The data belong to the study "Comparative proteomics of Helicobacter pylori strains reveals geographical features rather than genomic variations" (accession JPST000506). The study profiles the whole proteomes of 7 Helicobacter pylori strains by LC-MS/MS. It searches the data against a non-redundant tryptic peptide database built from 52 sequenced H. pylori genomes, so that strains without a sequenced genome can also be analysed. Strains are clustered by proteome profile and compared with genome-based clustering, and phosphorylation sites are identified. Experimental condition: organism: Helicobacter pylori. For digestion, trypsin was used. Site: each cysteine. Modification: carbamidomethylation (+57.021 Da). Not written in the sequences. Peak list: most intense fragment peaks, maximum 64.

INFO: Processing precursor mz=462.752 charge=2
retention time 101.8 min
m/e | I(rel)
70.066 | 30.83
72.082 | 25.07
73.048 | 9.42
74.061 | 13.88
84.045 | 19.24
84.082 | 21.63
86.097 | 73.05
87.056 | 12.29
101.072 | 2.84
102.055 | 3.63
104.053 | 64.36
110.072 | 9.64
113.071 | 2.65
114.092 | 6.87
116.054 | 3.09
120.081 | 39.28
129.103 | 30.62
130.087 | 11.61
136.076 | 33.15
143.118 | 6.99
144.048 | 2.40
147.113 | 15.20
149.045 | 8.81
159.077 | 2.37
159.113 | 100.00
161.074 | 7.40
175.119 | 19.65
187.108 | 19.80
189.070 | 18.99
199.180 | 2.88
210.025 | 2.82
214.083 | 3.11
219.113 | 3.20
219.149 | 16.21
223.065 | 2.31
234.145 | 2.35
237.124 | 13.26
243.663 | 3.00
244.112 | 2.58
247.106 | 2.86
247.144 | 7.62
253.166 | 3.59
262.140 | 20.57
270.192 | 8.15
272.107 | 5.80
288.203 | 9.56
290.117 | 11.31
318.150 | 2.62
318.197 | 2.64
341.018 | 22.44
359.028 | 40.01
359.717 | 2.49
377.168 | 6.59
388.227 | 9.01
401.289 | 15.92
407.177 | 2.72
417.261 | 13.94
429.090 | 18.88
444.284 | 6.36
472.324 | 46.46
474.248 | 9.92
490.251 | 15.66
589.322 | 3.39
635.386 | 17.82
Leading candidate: MGTYALLR
Probability correct: 99%
Modified residues: none
Formula: C41H69N11O11S
Bonds covered: 6 of 7
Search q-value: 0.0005
Precursor neutral mass: 923.489 Da
Explained peaks: 175.119: y1; 288.203: y2; 401.289: y3; 472.324: y4; 635.386: y5; 318.197: y5++; 189.070: b2; 290.117: b3; 270.192: y2-H2O; 359.717: y6-H2O++; 388.227: y7-H2O++; 272.107: b3-H2O; 161.074: a2; 74.061: imm T; 86.097: imm L/I; 104.053: imm M; 136.076: imm Y